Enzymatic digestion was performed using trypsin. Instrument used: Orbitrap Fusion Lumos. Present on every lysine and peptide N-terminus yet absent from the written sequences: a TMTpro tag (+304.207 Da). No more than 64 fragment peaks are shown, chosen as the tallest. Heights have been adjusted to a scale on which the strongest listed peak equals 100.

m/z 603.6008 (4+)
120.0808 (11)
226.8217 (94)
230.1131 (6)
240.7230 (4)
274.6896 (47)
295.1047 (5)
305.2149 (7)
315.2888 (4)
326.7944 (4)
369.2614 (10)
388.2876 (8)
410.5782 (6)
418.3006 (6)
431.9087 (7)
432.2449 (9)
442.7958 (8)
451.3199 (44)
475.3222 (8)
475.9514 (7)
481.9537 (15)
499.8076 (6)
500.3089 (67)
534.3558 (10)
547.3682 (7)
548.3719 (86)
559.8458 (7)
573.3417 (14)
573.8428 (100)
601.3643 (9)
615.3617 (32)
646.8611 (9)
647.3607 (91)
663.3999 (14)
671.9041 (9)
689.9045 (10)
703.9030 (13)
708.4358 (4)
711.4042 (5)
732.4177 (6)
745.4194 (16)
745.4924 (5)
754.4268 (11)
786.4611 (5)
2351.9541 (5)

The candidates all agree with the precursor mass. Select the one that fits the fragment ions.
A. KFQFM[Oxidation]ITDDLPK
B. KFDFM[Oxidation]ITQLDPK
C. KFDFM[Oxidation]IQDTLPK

The answer is B. Matches (b and y ions) = 5 for A, 12 for B and 10 for C.

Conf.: 99%
Peak identities: {"b4^2": 573.8428, "b5^2": 647.3607, "y2": 548.3719, "b3^2": 500.3089, "y2^2": 274.6896, "y1": 451.3199, "b7-H2O^2": 745.4194, "y3": 663.3999, "b6^2": 703.9030, "immonium F": 120.0808, "b7^2": 754.4268, "b1^2": 369.2614, "b2^2": 442.7958, "y7^2": 559.8458, "whole tag": 305.2149, "internal TQ": 230.1131}